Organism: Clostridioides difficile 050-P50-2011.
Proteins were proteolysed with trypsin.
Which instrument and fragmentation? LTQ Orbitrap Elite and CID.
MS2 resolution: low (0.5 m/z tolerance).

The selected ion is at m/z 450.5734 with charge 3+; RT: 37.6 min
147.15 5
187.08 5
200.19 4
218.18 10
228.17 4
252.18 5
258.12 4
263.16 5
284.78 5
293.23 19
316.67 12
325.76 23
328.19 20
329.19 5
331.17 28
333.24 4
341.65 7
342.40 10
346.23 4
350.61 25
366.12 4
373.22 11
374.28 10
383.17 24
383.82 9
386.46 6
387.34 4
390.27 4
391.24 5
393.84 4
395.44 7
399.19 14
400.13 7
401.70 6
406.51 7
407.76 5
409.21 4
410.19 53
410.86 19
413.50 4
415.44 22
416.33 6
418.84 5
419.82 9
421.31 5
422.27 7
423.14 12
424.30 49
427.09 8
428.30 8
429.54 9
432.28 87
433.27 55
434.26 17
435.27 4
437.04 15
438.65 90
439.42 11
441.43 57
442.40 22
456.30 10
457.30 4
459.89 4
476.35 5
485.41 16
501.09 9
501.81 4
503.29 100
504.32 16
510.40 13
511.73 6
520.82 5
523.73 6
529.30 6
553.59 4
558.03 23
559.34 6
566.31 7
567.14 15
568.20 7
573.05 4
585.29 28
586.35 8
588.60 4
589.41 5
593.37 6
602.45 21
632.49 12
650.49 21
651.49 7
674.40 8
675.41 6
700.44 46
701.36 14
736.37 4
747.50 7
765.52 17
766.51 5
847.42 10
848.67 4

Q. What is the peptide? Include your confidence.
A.
1) KAQAGEDFATLAK	firm, 99%

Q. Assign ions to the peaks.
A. 147.15 = y1; 218.18 = y2; 293.23 = b6^2; 325.76 = y6^2; 328.19 = b3; 331.17 = y3; 350.61 = b7^2; 383.17 = y7^2; 399.19 = b4; 424.30 = b8^2; 428.30 = a5; 432.28 = y4; 456.30 = b5; 476.35 = y9^2; 503.29 = y5; 504.32 = y5 13C; 510.40 = b10^2; 511.73 = y10^2; 585.29 = b6; 586.35 = b6 13C; 602.45 = b12^2 or y12-H2O^2; 650.49 = y6; 651.49 = y6 13C; 700.44 = b7; 701.36 = b7 13C; 765.52 = y7; 766.51 = y7 13C; 847.42 = b8

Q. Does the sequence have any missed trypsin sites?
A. No cut occurred after K1, so the count is 1.

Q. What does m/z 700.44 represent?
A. The identity of the m/z 700.44 peak is b7: the first 7 residues (KAQAGED), charge 1+.

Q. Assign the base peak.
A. Peak m/z 503.29 -> y5: the last 5 residues (ATLAK), charge 1+.